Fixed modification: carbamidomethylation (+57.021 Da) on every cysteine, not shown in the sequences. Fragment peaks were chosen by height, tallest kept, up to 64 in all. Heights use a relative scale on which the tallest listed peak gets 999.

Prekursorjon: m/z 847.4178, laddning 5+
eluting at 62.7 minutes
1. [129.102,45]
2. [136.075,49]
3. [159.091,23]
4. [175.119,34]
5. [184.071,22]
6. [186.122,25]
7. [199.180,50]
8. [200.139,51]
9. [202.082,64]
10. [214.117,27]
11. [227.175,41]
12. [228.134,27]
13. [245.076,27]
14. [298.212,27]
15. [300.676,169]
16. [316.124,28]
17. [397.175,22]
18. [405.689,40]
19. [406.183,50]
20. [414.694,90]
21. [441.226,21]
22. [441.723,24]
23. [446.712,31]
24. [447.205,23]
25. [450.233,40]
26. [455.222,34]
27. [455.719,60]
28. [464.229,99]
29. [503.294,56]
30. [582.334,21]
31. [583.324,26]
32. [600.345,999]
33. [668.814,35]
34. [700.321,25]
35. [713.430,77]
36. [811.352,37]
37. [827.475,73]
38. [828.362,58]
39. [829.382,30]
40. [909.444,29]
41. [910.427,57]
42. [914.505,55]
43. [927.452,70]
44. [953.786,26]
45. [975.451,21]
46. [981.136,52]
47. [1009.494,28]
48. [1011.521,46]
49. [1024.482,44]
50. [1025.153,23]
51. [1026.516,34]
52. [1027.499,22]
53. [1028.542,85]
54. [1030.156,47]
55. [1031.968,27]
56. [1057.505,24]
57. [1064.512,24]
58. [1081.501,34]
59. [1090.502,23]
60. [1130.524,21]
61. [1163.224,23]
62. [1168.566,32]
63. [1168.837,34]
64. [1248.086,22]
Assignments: y1 +R at 175.119; y4 +TNL at 503.294; y5 +P at 600.345; y5++ at 300.676; y6 +I at 713.430; y7 +N at 827.475; y8 +S at 914.505; y9 +N at 1028.542; b2 +QV at 228.134; b7++ at 414.694; b8 +V at 927.452; b8++ at 464.229; b9 +V at 1026.516; y5-H2O at 582.334; y5-NH3 at 583.324; y9-NH3 at 1011.521; b7-NH3 at 811.352; b7-H2O++ at 405.689; b7-NH3++ at 406.183; b8-H2O at 909.444; b8-NH3 at 910.427; b8-H2O++ at 455.222; b8-NH3++ at 455.719; b9-NH3 at 1009.494; a2 at 200.139; internal-NS-H2O at 184.071; internal-NV-CO at 186.122; internal-NS at 202.082; internal-NV at 214.117; internal-N[+0.9840]E at 245.076; internal-NSN at 316.124; immonium Y at 136.075
Likeliest peptide: QVKDNENVVN[+0.9840]EYSSELEKHQLYIDETVNSNIPTNLR (tentative, 45%); alternatively QVKDNENVVNEYSSELEKHQ[+0.9840]LYIDETVNSNIPTNLR (tentative, 40%); alternatively other (doubtful, 15%)
The site of the modification is ambiguous.
Protein: Fibrinogen beta chain (FGB, P02675)
Taxon: Homo sapiens
Measured neutral mass: 4232.053 Da

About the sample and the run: The specimen is from Homo sapiens. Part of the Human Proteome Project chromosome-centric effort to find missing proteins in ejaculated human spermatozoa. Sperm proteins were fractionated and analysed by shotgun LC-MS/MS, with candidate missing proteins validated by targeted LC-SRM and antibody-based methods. Enzyme: trypsin. Fragmentation was carried out by HCD.